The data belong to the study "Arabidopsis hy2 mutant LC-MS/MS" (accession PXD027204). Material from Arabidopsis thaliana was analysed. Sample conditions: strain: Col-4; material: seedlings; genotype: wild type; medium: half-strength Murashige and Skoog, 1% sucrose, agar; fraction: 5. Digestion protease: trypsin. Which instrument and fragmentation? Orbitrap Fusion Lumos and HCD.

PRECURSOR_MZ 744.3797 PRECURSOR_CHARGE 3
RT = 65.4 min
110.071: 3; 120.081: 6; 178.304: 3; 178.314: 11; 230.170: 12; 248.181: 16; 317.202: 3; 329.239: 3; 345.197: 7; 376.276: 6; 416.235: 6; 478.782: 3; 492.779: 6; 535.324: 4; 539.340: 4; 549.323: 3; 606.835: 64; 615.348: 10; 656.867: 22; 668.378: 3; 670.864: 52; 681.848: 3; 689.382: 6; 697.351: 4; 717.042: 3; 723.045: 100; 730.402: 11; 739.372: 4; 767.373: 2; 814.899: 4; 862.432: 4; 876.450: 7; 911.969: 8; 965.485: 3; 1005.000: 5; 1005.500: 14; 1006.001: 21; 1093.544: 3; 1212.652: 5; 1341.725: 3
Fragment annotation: 376.276 y1 +K(tmt) | 539.340 y2 +Y | 668.378 y3 +E | 345.197 b1 +(tmt)-D | 416.235 b2 +A | 317.202 a1 | 723.045 parent-CH4SO+++ | 110.071 imm. H | 120.081 imm. F | 230.170 intact tag
Peptide call: (tmt)-DAPM(ox)FVVGVNEHEYK(tmt) + a sodium ion in place of a proton (+21.982 Da) (site open) (unlikely)